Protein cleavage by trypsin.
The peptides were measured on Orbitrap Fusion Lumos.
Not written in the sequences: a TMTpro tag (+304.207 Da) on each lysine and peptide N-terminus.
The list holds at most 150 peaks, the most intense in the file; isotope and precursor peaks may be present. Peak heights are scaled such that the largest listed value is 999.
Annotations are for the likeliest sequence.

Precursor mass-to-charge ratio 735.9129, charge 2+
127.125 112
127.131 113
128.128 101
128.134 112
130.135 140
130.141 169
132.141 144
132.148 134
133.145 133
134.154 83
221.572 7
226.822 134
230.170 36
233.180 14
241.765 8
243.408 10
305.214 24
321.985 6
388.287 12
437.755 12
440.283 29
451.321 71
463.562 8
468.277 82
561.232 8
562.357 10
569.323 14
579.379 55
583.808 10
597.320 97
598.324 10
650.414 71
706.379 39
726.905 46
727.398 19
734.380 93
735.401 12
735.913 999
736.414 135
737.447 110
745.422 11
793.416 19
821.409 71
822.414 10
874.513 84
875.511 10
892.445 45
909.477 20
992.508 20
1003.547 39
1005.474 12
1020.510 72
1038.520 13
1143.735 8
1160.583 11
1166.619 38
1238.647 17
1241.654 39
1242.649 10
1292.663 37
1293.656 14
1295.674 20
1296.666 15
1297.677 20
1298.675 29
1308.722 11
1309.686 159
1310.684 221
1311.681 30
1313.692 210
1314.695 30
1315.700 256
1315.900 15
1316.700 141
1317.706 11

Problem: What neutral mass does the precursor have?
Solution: 1469.811 Da, obtained as 2 × (m/z − 1.00728).

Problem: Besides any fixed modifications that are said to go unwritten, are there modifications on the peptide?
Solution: No, there is none to report.

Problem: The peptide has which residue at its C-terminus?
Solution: Lysine (K).

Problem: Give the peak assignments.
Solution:
451.321 y1 +K
579.379 y2 +Q
650.414 y3 +A
874.513 y5 +HS
437.755 y5++
1003.547 y6 +E
468.277 b1 +Y
597.320 b2 +E
821.409 b4 +HS
892.445 b5 +A
1020.510 b6 +Q
562.357 y2-NH3
440.283 a1
569.323 a2
706.379 a3
793.416 a4
992.508 a6
726.905 prec-H2O++
735.913 prec++
305.214 whole tag
127.125 reporter ion
127.131 reporter ion
128.128 reporter ion
128.134 reporter ion
130.135 reporter ion
130.141 reporter ion
132.141 reporter ion
132.148 reporter ion
133.145 reporter ion
134.154 reporter ion
598.324 b2 iso1
736.414 prec++ iso1
822.414 b4 iso1
875.511 y5 iso1

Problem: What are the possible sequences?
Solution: YEHSAQK
Confidence in the match: strong
Other contenders: none found

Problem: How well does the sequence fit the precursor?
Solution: The m/z should be 735.9135 in theory, so the error is -0.8 ppm.

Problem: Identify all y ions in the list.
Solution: y1, y2, y3, y5 and y6.

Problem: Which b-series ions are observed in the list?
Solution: b1, b2, b4, b5 and b6.